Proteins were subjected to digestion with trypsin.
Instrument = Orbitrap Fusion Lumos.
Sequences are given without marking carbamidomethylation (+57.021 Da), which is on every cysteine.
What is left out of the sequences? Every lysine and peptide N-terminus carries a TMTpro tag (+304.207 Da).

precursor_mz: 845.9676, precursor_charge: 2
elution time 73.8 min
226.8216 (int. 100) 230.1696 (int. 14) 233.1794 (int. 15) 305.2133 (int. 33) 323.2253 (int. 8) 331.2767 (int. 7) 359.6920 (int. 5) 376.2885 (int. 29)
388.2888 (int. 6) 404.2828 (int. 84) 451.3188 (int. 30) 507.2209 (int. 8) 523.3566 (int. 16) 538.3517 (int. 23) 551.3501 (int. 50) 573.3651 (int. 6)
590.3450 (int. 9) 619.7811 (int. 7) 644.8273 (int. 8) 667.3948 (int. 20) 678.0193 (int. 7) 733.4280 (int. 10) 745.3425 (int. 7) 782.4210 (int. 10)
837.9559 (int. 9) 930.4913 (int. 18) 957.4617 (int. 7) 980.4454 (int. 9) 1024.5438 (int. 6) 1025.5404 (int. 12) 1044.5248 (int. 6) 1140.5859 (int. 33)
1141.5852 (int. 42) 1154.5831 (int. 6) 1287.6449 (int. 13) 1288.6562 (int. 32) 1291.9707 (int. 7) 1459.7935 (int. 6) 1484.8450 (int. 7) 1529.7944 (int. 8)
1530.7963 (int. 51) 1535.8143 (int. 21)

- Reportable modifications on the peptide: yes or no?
  No.

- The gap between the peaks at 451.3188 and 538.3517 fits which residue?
  Measured gap 87.0329 versus residue mass 87.0320: a match to serine (S).

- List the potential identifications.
  VFPNFDESK - confident, 99%

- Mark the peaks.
  b1 at 404.2828, b2 at 551.3501, y7 iso1 at 1141.5852, whole tag at 305.2133, y7 at 1140.5859, y1 at 451.3188, a1 at 376.2885, y2 at 538.3517, y3 at 667.3948, a2 at 523.3566, y8 at 1287.6449, y4 at 782.4210, b6 at 1024.5438